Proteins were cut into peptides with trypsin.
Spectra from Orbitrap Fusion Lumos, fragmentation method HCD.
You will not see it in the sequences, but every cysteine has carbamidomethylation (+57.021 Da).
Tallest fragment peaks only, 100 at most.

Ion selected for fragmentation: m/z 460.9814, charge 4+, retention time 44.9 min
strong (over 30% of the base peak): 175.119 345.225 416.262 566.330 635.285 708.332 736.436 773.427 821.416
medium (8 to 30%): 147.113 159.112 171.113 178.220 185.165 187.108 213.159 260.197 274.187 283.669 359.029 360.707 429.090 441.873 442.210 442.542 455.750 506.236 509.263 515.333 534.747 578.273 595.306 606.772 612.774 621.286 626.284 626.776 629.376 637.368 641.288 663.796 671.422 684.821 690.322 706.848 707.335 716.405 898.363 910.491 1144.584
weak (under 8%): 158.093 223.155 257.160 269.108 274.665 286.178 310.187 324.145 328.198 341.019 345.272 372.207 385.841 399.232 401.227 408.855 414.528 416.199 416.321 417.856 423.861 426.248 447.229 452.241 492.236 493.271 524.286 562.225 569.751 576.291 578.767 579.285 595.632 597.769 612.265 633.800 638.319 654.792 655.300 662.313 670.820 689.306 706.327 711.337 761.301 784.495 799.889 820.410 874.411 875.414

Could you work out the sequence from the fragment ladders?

The 4+ precursor at m/z 460.9814 corresponds to a neutral mass of 1839.896 Da.

y series | from C-terminus | start H2O + H+ (19.018):
y1 175.119: +156.101 = R
y2 274.187: +99.068 = V
y3 345.225: +71.038 = A
y4 416.262: +71.037 = A
y5 515.333: +99.071 = V
y6 629.376: +114.043 = N
y7 716.405: +87.029 = S
y8 773.427: +57.022 = G
y9 910.491: +137.064 = H
y11 1144.584: +234.093 = a mass that would fit A + Y, or F + S, or H + P
Subtracting the last y ion from MH+: 696.32 = a gap of unknown composition

These singly charged ions give only part of the sequence: <696.32><234.093>HGSNVAAVR.

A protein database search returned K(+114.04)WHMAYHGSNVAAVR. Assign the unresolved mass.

K(+114.04)WHM accounts for the 696.32 gap (calc. 696.317).
AY accounts for the 234.093 gap (calc. 234.100).
Calculated mass 1839.895 Da; observed 1839.896 Da.

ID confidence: confident
Assignments: 158.093 y1-NH3, 175.119 y1, 257.160 y2-NH3, 274.187 y2, 328.198 y3-NH3, 345.225 y3, 399.232 y4-NH3, 401.227 a2, 416.262 y4, 447.229 y9-NH3 2+, 455.750 y9 2+, 515.333 y5, 534.747 b7 2+, 597.769 b9-H2O 2+, 606.772 b9 2+, 629.376 y6, 638.319 y12 2+, 654.792 b10-H2O 2+, 663.796 b10 2+, 706.848 y13 2+, 716.405 y7, 773.427 y8, 799.889 y14 2+, 910.491 y9, 1144.584 y11